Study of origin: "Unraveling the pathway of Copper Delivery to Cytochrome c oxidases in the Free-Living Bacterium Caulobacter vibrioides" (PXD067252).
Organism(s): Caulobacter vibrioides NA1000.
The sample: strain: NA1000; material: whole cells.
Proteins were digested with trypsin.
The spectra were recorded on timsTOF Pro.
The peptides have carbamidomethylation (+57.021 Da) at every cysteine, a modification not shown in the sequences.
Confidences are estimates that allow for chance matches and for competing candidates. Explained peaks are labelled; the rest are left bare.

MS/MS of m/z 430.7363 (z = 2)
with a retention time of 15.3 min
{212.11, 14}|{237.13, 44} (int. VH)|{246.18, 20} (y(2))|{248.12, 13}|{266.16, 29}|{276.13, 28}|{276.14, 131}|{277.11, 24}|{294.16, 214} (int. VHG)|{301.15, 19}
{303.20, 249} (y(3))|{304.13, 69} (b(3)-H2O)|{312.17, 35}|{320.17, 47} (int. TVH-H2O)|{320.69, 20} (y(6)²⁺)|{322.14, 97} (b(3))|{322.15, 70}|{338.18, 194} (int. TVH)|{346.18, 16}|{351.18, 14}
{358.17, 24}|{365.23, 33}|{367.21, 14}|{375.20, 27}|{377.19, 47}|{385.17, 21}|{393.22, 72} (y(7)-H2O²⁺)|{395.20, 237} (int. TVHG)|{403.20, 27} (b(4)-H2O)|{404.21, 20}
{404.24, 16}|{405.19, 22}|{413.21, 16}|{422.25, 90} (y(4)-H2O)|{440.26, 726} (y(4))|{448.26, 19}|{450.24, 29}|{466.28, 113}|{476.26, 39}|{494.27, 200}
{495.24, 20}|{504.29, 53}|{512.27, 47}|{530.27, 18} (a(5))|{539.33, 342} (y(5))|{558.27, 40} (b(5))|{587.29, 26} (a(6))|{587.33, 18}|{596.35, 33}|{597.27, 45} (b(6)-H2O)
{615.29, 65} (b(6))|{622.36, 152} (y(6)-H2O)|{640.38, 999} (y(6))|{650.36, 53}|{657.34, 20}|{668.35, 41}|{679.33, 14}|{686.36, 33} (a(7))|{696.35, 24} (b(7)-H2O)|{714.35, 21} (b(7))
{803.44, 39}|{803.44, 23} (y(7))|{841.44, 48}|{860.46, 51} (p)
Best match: GYTVHGVK (99%)
Chemical formula: C39H61N11O11
Calculated monoisotopic mass: 859.4552 Da
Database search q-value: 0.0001
Species: Caulobacter vibrioides
Stretches of unproven order: none